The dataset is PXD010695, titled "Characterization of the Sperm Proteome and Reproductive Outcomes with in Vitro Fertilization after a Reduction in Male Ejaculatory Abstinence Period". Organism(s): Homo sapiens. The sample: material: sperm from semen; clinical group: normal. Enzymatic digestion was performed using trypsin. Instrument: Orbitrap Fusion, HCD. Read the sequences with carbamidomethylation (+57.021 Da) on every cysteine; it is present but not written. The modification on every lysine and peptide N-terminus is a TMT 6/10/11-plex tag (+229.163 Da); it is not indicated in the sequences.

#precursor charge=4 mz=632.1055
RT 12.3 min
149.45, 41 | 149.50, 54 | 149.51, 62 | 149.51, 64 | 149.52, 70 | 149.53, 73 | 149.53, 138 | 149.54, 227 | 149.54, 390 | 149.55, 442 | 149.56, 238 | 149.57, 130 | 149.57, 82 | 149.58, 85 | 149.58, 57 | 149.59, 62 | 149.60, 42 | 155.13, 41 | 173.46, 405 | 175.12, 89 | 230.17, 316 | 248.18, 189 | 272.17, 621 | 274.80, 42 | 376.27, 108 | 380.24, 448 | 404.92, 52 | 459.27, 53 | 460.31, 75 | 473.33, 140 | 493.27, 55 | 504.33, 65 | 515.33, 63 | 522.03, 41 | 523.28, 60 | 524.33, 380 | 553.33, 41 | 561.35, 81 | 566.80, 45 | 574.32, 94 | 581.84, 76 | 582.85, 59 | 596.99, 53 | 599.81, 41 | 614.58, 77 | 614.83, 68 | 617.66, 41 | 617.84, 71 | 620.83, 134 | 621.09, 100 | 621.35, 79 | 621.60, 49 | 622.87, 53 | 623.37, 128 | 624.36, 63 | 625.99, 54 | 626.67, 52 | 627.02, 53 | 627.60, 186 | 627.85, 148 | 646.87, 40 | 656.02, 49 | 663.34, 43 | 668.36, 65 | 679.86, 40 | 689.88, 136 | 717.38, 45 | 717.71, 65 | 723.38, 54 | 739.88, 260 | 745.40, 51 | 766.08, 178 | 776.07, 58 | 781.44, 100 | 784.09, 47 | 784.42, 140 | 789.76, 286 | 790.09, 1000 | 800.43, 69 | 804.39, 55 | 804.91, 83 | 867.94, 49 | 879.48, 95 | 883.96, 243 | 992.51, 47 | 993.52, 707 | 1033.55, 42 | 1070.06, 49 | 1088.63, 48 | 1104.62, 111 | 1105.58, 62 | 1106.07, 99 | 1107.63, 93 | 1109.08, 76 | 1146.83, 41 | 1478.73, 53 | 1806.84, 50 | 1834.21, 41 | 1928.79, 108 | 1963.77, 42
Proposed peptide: GKDSATESEDEKGGAK (confidence 0.99)
Mods: only the fixed ones | Formula: C95[13C]16H185N23[15N]4O38 | Monoisotopic mass: 2524.3792 Da | Error: +5.4 ppm | Bond coverage: 10 of 15 | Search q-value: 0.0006 | Protein's organism: Homo sapiens | Measured neutral mass: 2524.393 Da
Peak labels: 230.17 (intact tag); 376.27 (y_1); 380.24 (b_3^2); 459.27 (b_5^2); 504.33 (y_3); 515.33 (y_6-18^2); 524.33 (y_6^2); 561.35 (y_4); 574.32 (b_7^2); 581.84 (y_7^2); 617.84 (b_8^2); 627.60 (prec-18^4); 627.85 (prec-17^4); 689.88 (y_9^2); 717.38 (b_15^3); 717.71 (b_15^3+i); 739.88 (b_10^2); 745.40 (y_10-18^2); 804.39 (b_11^2); 883.96 (y_13^2); 1478.73 (b_10)